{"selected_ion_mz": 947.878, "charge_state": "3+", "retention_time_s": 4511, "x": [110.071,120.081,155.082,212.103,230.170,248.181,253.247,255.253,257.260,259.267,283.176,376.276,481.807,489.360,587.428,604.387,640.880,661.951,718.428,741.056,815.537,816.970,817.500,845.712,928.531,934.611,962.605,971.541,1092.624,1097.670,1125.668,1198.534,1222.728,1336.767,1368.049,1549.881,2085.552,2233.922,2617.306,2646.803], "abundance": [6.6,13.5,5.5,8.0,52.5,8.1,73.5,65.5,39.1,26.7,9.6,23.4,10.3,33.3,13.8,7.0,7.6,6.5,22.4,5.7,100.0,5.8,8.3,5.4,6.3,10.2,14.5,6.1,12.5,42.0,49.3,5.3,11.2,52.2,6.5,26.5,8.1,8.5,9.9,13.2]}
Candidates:
* [TMT6plex]-K[TMT6plex]LDFYPGGVNTVFQVNDLK[TMT6plex]: 0.99
Modifications: a TMT 6/10/11-plex tag on the N-terminus, a TMT 6/10/11-plex tag on K1 and a TMT 6/10/11-plex tag on K19
Elemental formula: C124[13C]12H212N27[15N]3O35
Calculated monoisotopic mass: 2840.6045 Da
Share of listed intensity explained: 62%
Bonds covered: 13 of 18
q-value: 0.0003
From protein: Patellin-3 (KIW84_074704, A0A9D5A0W7)
Location: 249-267
Peak labels: b3 = 815.537, whole tag = 230.170, b8 = 1336.767, b5 = 1125.668, a5 = 1097.670, y2 = 489.360, b10 = 1549.881, y1 = 376.276, y4 = 718.428, b4 = 962.605, b1 = 587.428, Imm-F = 120.081, y7 = 1092.624, b6 = 1222.728, b4++ = 481.807, a4 = 934.611, y5 = 817.500, int. PGG = 212.103, y3 = 604.387, y6-NH3 = 928.531, int. PG = 155.082

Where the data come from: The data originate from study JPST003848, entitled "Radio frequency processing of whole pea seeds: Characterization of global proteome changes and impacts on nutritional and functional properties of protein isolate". Sample from Lathyrus oleraceus subsp. oleraceus. The peptides result from digestion with trypsin. MS instrument: Q Exactive.